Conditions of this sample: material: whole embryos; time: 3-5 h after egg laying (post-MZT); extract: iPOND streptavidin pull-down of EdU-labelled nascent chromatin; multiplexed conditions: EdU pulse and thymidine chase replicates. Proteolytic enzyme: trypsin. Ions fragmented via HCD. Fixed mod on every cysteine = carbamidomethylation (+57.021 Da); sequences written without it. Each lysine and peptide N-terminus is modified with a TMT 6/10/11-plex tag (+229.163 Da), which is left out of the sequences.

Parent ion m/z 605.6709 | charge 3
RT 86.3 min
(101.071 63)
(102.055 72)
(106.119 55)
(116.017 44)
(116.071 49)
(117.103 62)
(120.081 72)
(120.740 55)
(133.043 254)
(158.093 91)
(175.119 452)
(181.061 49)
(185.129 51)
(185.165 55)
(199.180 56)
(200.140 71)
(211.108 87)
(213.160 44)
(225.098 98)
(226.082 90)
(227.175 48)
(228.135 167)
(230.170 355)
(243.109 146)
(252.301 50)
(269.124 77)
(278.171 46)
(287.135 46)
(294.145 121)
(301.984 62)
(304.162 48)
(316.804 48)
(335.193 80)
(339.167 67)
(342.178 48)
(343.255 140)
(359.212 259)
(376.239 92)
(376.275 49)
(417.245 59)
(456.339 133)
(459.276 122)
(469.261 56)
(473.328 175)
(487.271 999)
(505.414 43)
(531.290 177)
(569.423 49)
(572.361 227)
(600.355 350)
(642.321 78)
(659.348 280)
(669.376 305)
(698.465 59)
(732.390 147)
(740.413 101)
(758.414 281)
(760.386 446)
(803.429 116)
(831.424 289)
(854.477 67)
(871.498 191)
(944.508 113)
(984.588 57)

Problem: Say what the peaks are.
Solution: 175.119 is y1; 304.162 is y2; 417.245 is y3; 531.290 is y4; 659.348 is y5; 758.414 is y6; 871.498 is y7; 984.588 is y8; 359.212 is b1; 487.271 is b2; 600.355 is b3; 760.386 is b4; 831.424 is b5; 944.508 is b6; 158.093 is y1-NH3; 287.135 is y2-NH3; 642.321 is y5-NH3; 854.477 is y7-NH3; 469.261 is b2-H2O; 459.276 is a2; 572.361 is a3; 732.390 is a4; 803.429 is a5; 185.129 is internal AL; 185.165 is internal LV-CO; 199.180 is internal LL-CO; 200.140 is internal VQ-CO; 213.160 is internal LV; 227.175 is internal LL; 228.135 is internal VQ; 243.109 is internal QN; 342.178 is internal VQN; 101.071 is immonium Q; 102.055 is immonium E; 133.043 is immonium C(cam); 230.170 is cleaved tag

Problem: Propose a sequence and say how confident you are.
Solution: EQICALLVQNLER (99%)